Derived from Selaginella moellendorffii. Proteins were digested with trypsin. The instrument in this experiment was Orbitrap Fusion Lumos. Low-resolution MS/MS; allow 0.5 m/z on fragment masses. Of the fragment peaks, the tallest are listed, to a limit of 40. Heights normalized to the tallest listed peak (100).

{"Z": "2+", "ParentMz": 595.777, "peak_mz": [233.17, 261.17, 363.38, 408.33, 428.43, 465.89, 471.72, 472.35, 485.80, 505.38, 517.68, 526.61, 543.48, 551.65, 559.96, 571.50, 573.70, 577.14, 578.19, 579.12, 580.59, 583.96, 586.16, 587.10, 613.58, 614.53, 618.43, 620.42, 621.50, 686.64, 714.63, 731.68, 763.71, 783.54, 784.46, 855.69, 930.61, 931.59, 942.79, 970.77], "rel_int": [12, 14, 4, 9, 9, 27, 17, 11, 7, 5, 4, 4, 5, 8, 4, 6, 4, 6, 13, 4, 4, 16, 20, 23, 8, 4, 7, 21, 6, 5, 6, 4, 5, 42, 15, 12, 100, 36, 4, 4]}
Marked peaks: y4 (505.38), y5 (620.42), y6 (783.54), y7 (930.61), y7 2+ (465.89), b2 (261.17), b3 (408.33), b4 (571.50), b5 (686.64), a2 (233.17), a4 (543.48), p-H2O 2+ (587.10), y5 M+1 (621.50), y6 M+1 (784.46), y7 M+1 (931.59)
Proposed sequence: FLFYDENSR
Posterior probability: 99%
Calculated monoisotopic mass: 1189.5404 Da; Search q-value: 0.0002; From protein: Tyrosinase copper-binding domain-containing protein (SELMODRAFT_164684, D8QTP9); Location: 399-407; Residues whose order the peaks leave open: F1-L2, E6-R9